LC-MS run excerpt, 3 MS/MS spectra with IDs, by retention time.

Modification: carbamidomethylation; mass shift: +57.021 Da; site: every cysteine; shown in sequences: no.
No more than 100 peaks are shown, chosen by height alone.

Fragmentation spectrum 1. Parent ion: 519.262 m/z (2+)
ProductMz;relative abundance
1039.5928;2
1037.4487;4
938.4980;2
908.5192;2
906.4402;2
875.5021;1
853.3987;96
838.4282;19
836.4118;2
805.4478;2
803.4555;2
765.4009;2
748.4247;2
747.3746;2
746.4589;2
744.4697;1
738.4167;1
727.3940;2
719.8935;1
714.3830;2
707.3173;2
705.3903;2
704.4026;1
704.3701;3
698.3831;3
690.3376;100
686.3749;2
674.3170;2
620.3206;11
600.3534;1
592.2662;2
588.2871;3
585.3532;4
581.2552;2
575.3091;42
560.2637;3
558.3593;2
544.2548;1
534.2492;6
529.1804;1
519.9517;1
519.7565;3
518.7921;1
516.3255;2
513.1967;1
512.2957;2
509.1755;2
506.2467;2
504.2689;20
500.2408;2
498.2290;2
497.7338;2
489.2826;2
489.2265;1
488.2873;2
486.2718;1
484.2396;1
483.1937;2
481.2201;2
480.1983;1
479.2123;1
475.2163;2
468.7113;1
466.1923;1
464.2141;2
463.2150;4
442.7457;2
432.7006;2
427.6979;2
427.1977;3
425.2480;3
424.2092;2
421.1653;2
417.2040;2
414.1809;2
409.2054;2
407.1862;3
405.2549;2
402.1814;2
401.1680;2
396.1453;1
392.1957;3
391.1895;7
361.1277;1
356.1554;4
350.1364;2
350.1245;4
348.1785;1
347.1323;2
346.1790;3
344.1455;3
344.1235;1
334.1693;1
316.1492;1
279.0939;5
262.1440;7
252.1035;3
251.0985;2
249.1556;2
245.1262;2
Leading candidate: IAYDAIEDK (almost certain)
Marked peaks:
262.14 → y2
391.19 → y3
504.27 → y4
575.31 → y5
690.34 → y6
853.40 → y7
427.20 → y7^2
463.22 → b4
534.25 → b5
906.44 → y8-H2O
350.14 → AYD internal
392.20 → y3 isotope
427.70 → y7^2 isotope
464.21 → b4 isotope

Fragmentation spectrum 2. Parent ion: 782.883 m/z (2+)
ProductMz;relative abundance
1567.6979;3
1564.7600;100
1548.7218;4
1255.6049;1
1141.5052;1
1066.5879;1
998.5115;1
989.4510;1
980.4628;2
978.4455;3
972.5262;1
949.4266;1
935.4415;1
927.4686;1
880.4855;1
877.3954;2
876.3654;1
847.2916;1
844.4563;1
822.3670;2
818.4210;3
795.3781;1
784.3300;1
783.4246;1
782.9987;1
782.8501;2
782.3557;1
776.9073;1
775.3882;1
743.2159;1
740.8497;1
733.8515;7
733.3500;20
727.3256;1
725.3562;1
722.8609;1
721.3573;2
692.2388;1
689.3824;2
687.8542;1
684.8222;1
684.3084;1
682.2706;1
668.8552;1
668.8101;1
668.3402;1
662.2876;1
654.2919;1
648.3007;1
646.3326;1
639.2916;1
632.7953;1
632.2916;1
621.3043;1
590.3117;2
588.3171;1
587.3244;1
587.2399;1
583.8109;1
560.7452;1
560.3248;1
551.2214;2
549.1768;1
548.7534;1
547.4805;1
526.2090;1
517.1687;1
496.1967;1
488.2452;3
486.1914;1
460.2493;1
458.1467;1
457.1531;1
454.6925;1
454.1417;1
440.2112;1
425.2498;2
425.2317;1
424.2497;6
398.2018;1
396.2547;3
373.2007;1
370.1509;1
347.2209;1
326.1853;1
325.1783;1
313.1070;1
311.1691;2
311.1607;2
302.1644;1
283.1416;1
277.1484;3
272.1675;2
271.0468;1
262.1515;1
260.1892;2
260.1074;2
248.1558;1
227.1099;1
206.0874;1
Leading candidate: VPNLYCEVNESIK (almost certain)
Marked peaks:
590.31 → y5
689.38 → y6
818.42 → y7
978.45 → y8
1141.51 → y9
684.82 → y11^2
733.35 → y12^2
311.17 → b3
424.25 → b4
1564.76 → precursor
425.25 → b4 isotope
733.85 → y12^2 isotope

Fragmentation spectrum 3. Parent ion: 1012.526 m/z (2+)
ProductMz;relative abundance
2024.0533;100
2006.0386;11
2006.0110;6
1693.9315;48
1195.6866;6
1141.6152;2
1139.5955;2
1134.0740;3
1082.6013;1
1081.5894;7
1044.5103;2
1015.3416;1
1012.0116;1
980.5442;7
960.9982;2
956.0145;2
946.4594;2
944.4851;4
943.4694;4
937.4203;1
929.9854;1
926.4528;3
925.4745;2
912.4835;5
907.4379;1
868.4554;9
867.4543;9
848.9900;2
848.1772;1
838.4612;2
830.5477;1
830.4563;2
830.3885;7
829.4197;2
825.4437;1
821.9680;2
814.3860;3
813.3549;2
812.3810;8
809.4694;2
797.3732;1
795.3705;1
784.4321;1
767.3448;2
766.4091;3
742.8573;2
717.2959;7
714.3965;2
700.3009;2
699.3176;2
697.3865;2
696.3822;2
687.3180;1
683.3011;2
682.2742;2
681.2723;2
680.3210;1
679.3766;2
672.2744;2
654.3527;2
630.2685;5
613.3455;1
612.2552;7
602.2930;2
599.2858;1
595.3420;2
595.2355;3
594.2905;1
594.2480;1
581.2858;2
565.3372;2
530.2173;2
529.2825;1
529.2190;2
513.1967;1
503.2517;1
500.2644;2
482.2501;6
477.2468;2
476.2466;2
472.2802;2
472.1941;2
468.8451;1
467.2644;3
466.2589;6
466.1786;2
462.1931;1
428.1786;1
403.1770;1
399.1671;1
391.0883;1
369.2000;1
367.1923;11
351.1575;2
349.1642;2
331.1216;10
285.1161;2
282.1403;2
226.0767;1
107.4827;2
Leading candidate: DSKPTTSILTITSNVVYGK (highly likely)
Marked peaks:
367.19 → y3
466.26 → y4
565.34 → y5
679.38 → y6
766.41 → y7
867.45 → y8
980.54 → y9
1081.59 → y10
1693.93 → y16
838.46 → y16-H2O^2
699.32 → b7-H2O
700.30 → b7-NH3
476.25 → NVVY internal
467.26 → y4 isotope
868.46 → y8 isotope
1082.60 → y10 isotope

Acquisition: The proteins underwent trypsin digestion.